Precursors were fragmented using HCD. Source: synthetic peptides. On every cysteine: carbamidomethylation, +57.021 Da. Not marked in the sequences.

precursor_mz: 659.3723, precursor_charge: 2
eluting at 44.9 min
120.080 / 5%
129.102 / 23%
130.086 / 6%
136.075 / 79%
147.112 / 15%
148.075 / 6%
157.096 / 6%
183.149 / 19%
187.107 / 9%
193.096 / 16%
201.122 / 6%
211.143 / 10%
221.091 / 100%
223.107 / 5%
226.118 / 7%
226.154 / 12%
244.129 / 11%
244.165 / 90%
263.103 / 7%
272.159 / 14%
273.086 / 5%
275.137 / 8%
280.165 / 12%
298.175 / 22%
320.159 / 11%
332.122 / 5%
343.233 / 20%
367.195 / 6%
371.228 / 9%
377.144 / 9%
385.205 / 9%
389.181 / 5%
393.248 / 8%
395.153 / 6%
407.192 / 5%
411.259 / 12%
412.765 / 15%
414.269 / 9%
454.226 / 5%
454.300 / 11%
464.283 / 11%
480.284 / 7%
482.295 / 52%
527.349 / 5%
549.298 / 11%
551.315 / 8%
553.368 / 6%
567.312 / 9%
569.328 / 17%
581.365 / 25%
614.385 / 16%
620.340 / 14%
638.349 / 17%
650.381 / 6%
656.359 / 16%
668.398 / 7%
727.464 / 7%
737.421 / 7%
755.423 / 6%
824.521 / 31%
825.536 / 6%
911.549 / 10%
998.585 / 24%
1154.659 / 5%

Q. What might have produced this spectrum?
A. YGVSSPISLAVPK
Probability: 0.99

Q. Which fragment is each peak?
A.
ion	m/z
y1+	147.11
y2+	244.17
y3+	343.23
y4+	414.27
y5+	527.35
y6+	614.39
y7+	727.46
y8+	824.52
y8++	412.77
y9+	911.55
y10+	998.59
b2+	221.09
b3+	320.16
b4+	407.19
y1-H2O+	129.10
y1-NH3+	130.09
y2-H2O+	226.15
y12-NH3++	569.33
b4-H2O+	389.18
a2+	193.10
int GV	157.10
int PI-CO	183.15
int VS	187.11
int IS	201.12
int PI	211.14
int GVS-H2O	226.12
int GVS	244.13
int SLA	272.16
int SPI-H2O	280.17
int SPI	298.18
int SLAV	371.23
int SSPI	385.21
int PISL	411.26
int PISLA	482.30
int PISLAV	581.37
Imm-Y	136.08

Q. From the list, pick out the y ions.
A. y1, y2, y3, y4, y5, y6, y7, y8, y9 and y10.

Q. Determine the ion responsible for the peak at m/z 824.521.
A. Peak at m/z 824.521, assigned y8+: the last 8 residues (PISLAVPK), charge 1+.